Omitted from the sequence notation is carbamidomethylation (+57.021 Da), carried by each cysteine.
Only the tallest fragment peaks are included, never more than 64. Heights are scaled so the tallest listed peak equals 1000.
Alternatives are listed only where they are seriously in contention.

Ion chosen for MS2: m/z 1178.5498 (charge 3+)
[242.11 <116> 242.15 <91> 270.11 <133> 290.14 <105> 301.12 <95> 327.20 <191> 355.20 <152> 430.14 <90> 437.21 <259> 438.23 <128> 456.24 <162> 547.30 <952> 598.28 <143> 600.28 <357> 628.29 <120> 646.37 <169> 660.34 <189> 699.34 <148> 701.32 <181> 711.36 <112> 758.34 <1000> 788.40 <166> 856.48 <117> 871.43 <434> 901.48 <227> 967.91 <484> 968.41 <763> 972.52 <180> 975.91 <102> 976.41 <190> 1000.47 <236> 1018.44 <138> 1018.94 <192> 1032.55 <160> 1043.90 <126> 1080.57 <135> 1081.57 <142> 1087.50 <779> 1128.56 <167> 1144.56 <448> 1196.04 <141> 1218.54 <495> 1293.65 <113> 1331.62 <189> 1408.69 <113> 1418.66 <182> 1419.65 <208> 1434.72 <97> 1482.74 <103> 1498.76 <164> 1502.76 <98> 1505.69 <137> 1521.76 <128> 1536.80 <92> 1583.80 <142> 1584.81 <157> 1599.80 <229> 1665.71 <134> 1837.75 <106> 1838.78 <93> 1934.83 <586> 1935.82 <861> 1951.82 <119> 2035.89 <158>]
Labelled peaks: 290.14 [y2 +DR], 437.21 [y3 +F], 600.28 [y4 +Y], 701.32 [y5 +T], 758.34 [y6 +G], 871.43 [y7 +I], 1000.47 [y8 +E], 1087.50 [y9 +S], 1218.54 [y10 +M], 1331.62 [y11 +L], 1418.66 [y12 +S], 1505.69 [y13 +S], 1665.71 [y14 +C], 1837.75 [y16 +GD], 1934.83 [y17 +P], 967.91 [y17++], 2035.89 [y18 +T], 1018.44 [y18++], 660.34 [b6], 788.40 [b7 +Q], 901.48 [b8 +I], 972.52 [b9 +A], 1144.56 [b11 +GD], 1498.76 [b15], 1599.80 [b16 +T], 1080.57 [b11-CH4SO], 242.11 [int PSG], 242.15 [int LQ], 270.11 [int GDP], 355.20 [int PSGI], 430.14 [int PGDC], 456.24 [int PSGIT], 968.41 [y17++ isotope], 1018.94 [y18++ isotope], 1081.57 [b11-CH4SO isotope], 1419.65 [y12 isotope], 1935.82 [y17 isotope]
Leading candidate: M(ox)KEAALQIAGDPSGITPGDCSSLMSEIGTYFDR
Certainty: 99%
Modified residues: oxidation on M1
Chemical formula: C149H237N39O54S3
Mass error: +3.3 ppm
Bond coverage: 21 of 32
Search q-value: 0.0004

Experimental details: The sample under study is from Phormidium sp. OSCR. Recorded for this sample: material: cell pellet; treatment: 13C-bicarbonate (2% 13C); setting: stirred photobioreactor, 16:8 h light:dark. The digesting enzyme was trypsin. Precursors were fragmented using HCD; instrument: Q Exactive.